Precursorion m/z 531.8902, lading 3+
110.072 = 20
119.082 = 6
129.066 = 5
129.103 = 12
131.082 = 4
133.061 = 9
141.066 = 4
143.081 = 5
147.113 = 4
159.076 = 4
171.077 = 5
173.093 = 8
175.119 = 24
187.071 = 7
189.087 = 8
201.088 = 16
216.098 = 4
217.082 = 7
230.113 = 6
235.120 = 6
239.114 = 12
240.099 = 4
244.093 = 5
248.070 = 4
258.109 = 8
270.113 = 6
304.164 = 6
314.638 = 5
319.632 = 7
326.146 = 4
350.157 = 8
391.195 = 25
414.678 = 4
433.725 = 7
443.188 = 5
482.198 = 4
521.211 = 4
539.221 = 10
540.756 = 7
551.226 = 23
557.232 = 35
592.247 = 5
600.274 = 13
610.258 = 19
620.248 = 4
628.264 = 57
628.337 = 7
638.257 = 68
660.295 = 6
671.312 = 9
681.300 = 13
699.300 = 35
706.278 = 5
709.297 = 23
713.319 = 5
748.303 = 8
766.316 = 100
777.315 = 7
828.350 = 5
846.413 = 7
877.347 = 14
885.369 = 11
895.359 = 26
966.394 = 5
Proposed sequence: HTSSSGAAEGASC[Carbamidomethyl]SER
Posterior probability: 99%
Modifications: carbamidomethylation on C13
Molecular formula: C59H96N22O28S
Calculated mass: 1592.6485 Da
Error: +0.2 ppm
Matched intensity: 87%
Bond coverage: 12 of 15
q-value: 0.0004
Source protein: G protein-regulated inducer of neurite outgrowth 1 (Gprin1, Q3UNH4)
Location: 29-44
Order not shown by the fragments: H1-T2, S4-G6
Explained peaks:
imm H	110.072
GA internal	129.066
AS-CO internal	131.082
AS-H2O internal	141.066
AA internal	143.081
AS internal	159.076
TS-H2O internal	171.077
AE-CO internal	173.093
y1	175.119
EG internal	187.071
TS internal	189.087
AE internal	201.088
SGA internal	216.098
SE internal	217.082
b2	239.114
AEG-H2O internal	240.099
SC[Carbamidomethyl] internal	248.070
AEG internal	258.109
b6-H2O^2	270.113
y2	304.164
b7^2	314.638
y5^2	319.632
b3	326.146
b8^2	350.157
y3	391.195
b9^2	414.678
b10^2	443.188
b5-H2O	482.198
b6-H2O	539.221
y4	551.226
b6	557.232
a7	600.274
b7-H2O	610.258
y5-H2O	620.248
b7	628.264
y5	638.257
a8	671.312
b8-H2O	681.300
b8	699.300
y6	709.297
y7-H2O	748.303
y7	766.316
b9	828.350
y8-H2O	877.347
b10	885.369
y8	895.359
y9	966.394

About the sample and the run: This one is from Mus musculus. The sample: material: whole brain; genotype: microglia-specific Grb2 knockout (Cx3cr1-Cre Grb2 fl/fl); health: hydrocephalus. Protease: trypsin. Spectra were recorded on Q Exactive Plus using HCD fragmentation.